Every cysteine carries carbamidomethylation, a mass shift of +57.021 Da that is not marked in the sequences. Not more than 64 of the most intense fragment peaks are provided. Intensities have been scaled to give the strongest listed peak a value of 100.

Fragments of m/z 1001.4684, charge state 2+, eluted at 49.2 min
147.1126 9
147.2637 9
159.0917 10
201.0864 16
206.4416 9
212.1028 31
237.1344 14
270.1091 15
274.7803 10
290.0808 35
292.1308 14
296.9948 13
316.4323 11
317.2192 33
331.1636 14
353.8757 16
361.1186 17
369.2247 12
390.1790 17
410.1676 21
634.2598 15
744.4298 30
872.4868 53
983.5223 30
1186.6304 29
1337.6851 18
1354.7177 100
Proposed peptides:
* ASAECEPAWQGAGQEIGLK, probable, 90%
Mods: only the fixed ones
Calculated monoisotopic mass: 2000.9262 Da
Share of listed intensity explained: 68%
Cleavages seen: 6 of 18
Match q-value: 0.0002
Taxon: Elysia crispata
Explained peaks:
147.1126  y1
159.0917  Imm-W
201.0864  int. AE
212.1028  b3-H2O
290.0808  int. EC
317.2192  y3
361.1186  int. AEC
744.4298  y7
872.4868  y9
983.5223  y10-NH3
1186.6304  y11
1337.6851  y13-NH3
1354.7177  y13

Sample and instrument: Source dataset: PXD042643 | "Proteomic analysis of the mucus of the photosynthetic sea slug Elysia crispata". The sample under study is from Elysia crispata. Recorded for this sample: material: mucus; time: adult. Protease for the digest: trypsin. Peptides were fragmented with HCD and the spectra were recorded on Q Exactive.